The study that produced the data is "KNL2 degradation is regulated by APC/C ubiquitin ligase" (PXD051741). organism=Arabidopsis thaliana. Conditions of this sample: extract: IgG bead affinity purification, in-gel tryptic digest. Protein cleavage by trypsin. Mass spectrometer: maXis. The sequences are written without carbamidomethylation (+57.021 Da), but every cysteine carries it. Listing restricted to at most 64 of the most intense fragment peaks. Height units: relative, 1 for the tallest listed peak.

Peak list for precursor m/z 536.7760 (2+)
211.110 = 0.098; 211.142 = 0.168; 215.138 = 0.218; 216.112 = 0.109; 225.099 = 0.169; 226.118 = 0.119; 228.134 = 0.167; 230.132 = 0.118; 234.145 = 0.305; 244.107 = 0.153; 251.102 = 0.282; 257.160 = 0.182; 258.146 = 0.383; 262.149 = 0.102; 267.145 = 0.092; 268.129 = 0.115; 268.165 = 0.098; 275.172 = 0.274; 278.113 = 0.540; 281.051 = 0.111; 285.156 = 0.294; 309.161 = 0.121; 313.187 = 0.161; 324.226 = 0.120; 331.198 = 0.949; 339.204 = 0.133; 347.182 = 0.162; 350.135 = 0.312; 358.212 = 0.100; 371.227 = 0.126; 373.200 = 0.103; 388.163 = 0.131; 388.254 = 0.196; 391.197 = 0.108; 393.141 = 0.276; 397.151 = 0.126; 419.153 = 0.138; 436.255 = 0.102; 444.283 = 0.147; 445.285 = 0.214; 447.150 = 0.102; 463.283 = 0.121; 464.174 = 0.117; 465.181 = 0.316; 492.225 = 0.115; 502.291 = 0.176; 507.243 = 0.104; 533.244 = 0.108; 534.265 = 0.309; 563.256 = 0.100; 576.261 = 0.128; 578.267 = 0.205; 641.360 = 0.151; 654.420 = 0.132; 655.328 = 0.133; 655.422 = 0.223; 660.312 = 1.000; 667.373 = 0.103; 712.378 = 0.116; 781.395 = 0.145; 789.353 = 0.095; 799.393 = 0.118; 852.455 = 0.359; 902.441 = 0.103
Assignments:
  492.225 y4
  563.256 y5
  660.312 y6
  789.353 y7
  902.441 y8
  712.378 b7
Suggested sequence: AVLEPAMEGR
P(correct): 0.90
PTMs: none
Monoisotopic mass: 1071.5383 Da
Mass error: -0.8 ppm
Intensity explained: 12%
Backbone bonds with an ion: 6 of 9
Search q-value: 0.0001
Neutral mass: 1071.537 Da
Order not shown by the fragments: A1-V2, E8-R10